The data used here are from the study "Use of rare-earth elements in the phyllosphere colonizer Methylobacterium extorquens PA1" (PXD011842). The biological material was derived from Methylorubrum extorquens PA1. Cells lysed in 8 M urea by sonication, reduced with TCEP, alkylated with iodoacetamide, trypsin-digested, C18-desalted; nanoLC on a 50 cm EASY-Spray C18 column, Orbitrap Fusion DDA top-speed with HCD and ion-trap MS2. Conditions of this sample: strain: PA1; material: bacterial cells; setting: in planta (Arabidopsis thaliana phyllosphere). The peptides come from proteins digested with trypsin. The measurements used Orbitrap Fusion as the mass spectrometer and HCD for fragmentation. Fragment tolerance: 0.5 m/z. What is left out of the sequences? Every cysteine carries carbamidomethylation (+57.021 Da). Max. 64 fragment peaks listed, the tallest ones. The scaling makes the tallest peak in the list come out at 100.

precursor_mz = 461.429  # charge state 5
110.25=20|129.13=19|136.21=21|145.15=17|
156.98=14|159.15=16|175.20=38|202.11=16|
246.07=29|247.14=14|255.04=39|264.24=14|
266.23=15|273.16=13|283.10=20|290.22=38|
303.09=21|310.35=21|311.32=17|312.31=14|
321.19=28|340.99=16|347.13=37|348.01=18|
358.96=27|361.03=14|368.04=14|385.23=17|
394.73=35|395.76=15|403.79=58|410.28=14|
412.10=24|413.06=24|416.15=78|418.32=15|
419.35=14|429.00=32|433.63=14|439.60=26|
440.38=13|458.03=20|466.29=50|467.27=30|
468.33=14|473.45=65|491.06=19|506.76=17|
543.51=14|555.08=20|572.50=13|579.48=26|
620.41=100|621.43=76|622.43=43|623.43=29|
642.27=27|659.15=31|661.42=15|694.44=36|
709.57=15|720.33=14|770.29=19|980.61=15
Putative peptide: QYHDDQVTAHKNATDLYKR - very strong, 99%
Mods: none; Calculated mass: 2302.1091 Da; Intensity explained: 37%; Protein: DUF305 domain-containing protein (BK022_13360, A0A1S1P4R1); Residues: 128-146; Residues the ladder does not order: Q1-H3, D4-V7, T8-A9, N12-T14
Marked peaks: 110.25 [imm. H], 136.21 [imm. Y], 175.20 [y_1], 264.24 [a_2], 290.22 [y_4++], 303.09 [y_2], 412.10 [b_3-NH3], 416.15 [y_10+++], 429.00 [b_3], 458.03 [p-H2O^5], 466.29 [y_3], 473.45 [y_12+++], 555.08 [y_9++], 579.48 [y_4], 642.27 [b_5-NH3], 659.15 [y_11++ or b_5], 694.44 [y_5], 709.57 [y_12++], 770.29 [b_6-NH3], 980.61 [y_8]